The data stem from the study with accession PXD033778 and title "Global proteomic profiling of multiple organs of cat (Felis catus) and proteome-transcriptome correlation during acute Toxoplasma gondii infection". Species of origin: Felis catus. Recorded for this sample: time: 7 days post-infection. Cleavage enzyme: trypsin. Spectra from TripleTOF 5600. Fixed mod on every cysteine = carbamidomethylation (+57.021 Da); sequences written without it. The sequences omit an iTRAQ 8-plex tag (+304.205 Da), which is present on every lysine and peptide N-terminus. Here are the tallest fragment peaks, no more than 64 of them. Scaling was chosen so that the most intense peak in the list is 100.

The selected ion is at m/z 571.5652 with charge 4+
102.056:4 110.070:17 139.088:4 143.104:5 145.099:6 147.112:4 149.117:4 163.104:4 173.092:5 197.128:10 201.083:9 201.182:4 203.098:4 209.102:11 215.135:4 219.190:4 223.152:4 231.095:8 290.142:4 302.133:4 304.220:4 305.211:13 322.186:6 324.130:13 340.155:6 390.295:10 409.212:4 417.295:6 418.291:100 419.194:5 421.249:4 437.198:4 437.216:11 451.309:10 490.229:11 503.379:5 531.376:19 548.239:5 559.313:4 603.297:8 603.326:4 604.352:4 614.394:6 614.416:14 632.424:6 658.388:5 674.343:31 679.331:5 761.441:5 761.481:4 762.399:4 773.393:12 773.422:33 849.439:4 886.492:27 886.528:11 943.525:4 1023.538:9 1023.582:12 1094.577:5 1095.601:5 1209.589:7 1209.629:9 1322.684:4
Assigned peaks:
290.142,y2
419.194,y3
490.229,y4
603.297,y5
674.343,y6
773.422,y7
886.492,y8
1023.538,y9
1094.577,y10
1209.629,y11
1322.684,y12
418.291,b1
531.376,b2
632.424,b3
761.481,b4
614.416,b3-H2O
943.525,b6-H2O
390.295,a1
503.379,a2
173.092,int. EA-CO
201.083,int. EA
209.102,int. AH
231.095,int. TE
302.133,int. TEA
322.186,int. AHL
324.130,int. DAH
110.070,immonium H
305.211,tag ion
Peptide call: ILTEAEIDAHLVALAERD
Certainty: 0.99
Modifications: only the fixed ones; Formula: C93[13C]7H167N26[15N]O33; Calculated monoisotopic mass: 2282.2425 Da; Precursor error: -4.7 ppm; Cleavages seen: 15 of 17; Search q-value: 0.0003; Organism: Felis catus